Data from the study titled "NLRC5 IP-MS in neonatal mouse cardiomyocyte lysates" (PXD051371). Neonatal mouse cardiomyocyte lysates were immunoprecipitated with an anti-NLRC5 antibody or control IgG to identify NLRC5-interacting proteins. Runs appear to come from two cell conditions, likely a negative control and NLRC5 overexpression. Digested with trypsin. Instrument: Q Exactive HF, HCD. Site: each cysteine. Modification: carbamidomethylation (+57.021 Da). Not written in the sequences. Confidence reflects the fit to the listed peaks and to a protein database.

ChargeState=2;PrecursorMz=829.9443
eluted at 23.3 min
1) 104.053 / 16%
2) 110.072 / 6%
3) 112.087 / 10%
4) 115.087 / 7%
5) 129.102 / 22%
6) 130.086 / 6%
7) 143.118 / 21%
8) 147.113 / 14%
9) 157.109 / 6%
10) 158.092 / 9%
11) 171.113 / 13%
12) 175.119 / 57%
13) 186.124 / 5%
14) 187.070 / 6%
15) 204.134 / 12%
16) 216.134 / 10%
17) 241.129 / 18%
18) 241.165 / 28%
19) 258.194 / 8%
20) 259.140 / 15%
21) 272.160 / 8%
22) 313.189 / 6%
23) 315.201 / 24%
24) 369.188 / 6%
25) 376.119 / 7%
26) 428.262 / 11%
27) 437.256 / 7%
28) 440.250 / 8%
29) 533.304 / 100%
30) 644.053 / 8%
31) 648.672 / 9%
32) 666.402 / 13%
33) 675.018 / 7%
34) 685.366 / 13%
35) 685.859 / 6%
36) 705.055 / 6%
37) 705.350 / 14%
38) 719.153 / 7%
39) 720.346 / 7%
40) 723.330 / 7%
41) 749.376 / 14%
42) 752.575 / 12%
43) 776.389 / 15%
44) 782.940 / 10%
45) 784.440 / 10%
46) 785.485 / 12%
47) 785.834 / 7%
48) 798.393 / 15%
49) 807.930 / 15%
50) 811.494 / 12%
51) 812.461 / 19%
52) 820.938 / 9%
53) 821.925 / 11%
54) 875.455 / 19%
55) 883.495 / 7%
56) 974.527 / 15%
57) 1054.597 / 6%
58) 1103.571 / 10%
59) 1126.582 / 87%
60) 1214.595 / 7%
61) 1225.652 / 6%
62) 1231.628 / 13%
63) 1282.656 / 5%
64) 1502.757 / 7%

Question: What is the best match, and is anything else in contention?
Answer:
  GITRQEVVAGDVGTTR: 0.99

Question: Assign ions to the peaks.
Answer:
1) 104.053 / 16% [unassigned]
2) 110.072 / 6% [unassigned]
3) 112.087 / 10% [imm(R-NH3)]
4) 115.087 / 7% [unassigned]
5) 129.102 / 22% [unassigned]
6) 130.086 / 6% [unassigned]
7) 143.118 / 21% [a2]
8) 147.113 / 14% [unassigned]
9) 157.109 / 6% [y1-H2O]
10) 158.092 / 9% [y1-NH3]
11) 171.113 / 13% [b2]
12) 175.119 / 57% [y1]
13) 186.124 / 5% [unassigned]
14) 187.070 / 6% [unassigned]
15) 204.134 / 12% [unassigned]
16) 216.134 / 10% [unassigned]
17) 241.129 / 18% [unassigned]
18) 241.165 / 28% [unassigned]
19) 258.194 / 8% [unassigned]
20) 259.140 / 15% [y2-NH3]
21) 272.160 / 8% [b3]
22) 313.189 / 6% [unassigned]
23) 315.201 / 24% [unassigned]
24) 369.188 / 6% [unassigned]
25) 376.119 / 7% [unassigned]
26) 428.262 / 11% [b4]
27) 437.256 / 7% [unassigned]
28) 440.250 / 8% [unassigned]
29) 533.304 / 100% [y5]
30) 644.053 / 8% [unassigned]
31) 648.672 / 9% [unassigned]
32) 666.402 / 13% [unassigned]
33) 675.018 / 7% [unassigned]
34) 685.366 / 13% [b6]
35) 685.859 / 6% [y13-NH3++]
36) 705.055 / 6% [unassigned]
37) 705.350 / 14% [y7]
38) 719.153 / 7% [unassigned]
39) 720.346 / 7% [unassigned]
40) 723.330 / 7% [unassigned]
41) 749.376 / 14% [unassigned]
42) 752.575 / 12% [unassigned]
43) 776.389 / 15% [y8]
44) 782.940 / 10% [unassigned]
45) 784.440 / 10% [b7]
46) 785.485 / 12% [unassigned]
47) 785.834 / 7% [unassigned]
48) 798.393 / 15% [unassigned]
49) 807.930 / 15% [unassigned]
50) 811.494 / 12% [unassigned]
51) 812.461 / 19% [unassigned]
52) 820.938 / 9% [p-H2O++]
53) 821.925 / 11% [unassigned]
54) 875.455 / 19% [y9]
55) 883.495 / 7% [b8]
56) 974.527 / 15% [y10]
57) 1054.597 / 6% [unassigned]
58) 1103.571 / 10% [y11]
59) 1126.582 / 87% [b11]
60) 1214.595 / 7% [y12-NH3]
61) 1225.652 / 6% [b12]
62) 1231.628 / 13% [y12]
63) 1282.656 / 5% [b13]
64) 1502.757 / 7% [unassigned]

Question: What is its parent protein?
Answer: Xin actin-binding repeat-containing protein 1 (Xirp1, O70373), residues 540 to 555.

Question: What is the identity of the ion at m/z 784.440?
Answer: The ion at m/z 784.440 is b7, corresponding to the first 7 residues (GITRQEV), charge 1+.

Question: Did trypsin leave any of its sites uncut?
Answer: 1 left uncut: after R4.

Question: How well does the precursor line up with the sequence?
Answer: Calculation gives m/z 829.9446, hence an error of -0.4 ppm.